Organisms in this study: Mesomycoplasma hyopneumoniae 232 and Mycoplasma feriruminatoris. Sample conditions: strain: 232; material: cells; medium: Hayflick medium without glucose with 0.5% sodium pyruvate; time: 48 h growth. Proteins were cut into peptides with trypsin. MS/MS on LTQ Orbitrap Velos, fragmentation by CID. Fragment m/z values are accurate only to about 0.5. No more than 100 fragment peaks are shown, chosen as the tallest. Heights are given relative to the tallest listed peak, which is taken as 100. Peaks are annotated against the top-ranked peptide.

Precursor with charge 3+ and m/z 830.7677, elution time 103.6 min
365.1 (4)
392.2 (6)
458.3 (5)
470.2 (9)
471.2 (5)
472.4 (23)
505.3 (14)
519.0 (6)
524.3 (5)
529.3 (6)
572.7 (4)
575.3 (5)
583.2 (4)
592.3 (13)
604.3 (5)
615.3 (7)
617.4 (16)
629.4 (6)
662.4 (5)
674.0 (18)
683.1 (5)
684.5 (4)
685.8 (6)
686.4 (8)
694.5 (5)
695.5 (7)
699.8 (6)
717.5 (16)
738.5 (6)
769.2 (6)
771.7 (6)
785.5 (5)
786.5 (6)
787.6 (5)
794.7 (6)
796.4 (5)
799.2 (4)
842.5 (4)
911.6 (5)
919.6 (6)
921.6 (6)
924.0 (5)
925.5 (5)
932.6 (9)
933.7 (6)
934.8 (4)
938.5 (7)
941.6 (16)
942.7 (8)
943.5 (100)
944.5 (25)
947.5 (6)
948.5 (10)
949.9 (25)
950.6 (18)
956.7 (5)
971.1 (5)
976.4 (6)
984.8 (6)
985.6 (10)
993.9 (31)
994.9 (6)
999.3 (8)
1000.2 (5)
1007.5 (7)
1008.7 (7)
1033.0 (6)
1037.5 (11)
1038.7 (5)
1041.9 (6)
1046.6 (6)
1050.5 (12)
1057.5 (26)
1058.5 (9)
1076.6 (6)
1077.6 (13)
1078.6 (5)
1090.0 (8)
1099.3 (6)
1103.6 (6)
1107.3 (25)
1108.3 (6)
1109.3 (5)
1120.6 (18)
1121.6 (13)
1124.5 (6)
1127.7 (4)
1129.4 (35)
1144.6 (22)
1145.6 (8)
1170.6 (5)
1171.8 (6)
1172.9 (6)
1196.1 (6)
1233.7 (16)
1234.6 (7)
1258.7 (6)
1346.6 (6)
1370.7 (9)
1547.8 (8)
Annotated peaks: y5 604.3 | y8 +PEI 943.5 | y8²⁺ 472.4 | y9 +N 1057.5 | y9²⁺ 529.3 | y10 +S 1144.6 | y11²⁺ +L 629.4 | y12 +I 1370.7 | y17²⁺ 949.9 | y18²⁺ +S 993.9 | y19²⁺ +L 1050.5 | y20²⁺ +N 1107.3 | b3 +NYN 392.2 | b4 +L 505.3 | b5 +S 592.3 | b9 1007.5 | b10 +I 1120.6 | b11 +I 1233.7 | b11²⁺ 617.4 | b12 +L 1346.6 | b12²⁺ 674.0 | b14 +SN 1547.8 | b20²⁺ 1129.4 | y4-NH3 458.3 | y8-H2O 925.5 | b5-NH3 575.3 | y6 or b13²⁺ 717.5 | y8 M+1 944.5 | y9 M+1 1058.5 | b10 M+1 1121.6 | y10 M+1 1145.6 | b11 M+1 1234.6
Shortlist:
- NYNLSPFNGIILSNPEIEQISK [very strong]
PTMs: none | Calculated mass: 2489.2802 Da | Precursor error: +0.4 ppm | Intensity explained: 55% | Bond coverage: 12 of 21 | Protein's organism: Mesomycoplasma hyopneumoniae | Observed mass: 2489.281 Da | Stretches of unproven order: N1-Y2, P6-G9, P15-I17, E18-I20, S21-K22